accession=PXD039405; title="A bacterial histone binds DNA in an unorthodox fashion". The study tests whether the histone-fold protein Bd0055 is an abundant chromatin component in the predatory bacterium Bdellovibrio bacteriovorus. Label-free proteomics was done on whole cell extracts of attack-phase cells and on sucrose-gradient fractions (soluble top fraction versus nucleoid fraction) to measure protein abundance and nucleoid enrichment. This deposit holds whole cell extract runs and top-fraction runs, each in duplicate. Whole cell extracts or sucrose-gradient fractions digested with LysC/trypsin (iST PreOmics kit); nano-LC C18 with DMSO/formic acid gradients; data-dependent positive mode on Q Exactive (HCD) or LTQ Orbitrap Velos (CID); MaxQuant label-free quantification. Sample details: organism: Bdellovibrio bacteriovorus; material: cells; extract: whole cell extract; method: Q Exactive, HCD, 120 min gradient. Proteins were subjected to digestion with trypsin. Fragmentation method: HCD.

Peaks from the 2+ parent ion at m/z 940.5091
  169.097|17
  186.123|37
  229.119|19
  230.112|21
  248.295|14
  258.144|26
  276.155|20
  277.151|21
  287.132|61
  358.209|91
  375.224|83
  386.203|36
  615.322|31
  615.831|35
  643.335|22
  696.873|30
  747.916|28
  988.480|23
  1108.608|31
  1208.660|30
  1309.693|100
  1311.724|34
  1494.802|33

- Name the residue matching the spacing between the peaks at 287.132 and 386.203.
  The match is valine (V): gap 99.071, residue mass 99.068.

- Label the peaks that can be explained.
  276.155 -> y2 +EK | 375.224 -> y3 +V | 1208.660 -> y11 | 1309.693 -> y12 +T | 1494.802 -> y13 +K(cam) | 747.916 -> y13^2+ | 230.112 -> b3 +SAA | 287.132 -> b4 +G | 386.203 -> b5 +V | 615.322 -> b13^2+ | 696.873 -> b14^2+ +Y | 258.144 -> y2-H2O | 358.209 -> a5 | 229.119 -> internal VE

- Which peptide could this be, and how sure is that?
  SAAGVK(cam)TTASGLQYIVEK, fairly high, 90%

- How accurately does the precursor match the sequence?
  m/z (calc) = 940.5098; error = -0.8 ppm.

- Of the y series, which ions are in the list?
  y2, y3, y11, y12 and y13.

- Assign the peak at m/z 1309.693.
  m/z 1309.693 represents y12, namely the last 12 residues (TTASGLQYIVEK), charge 1+.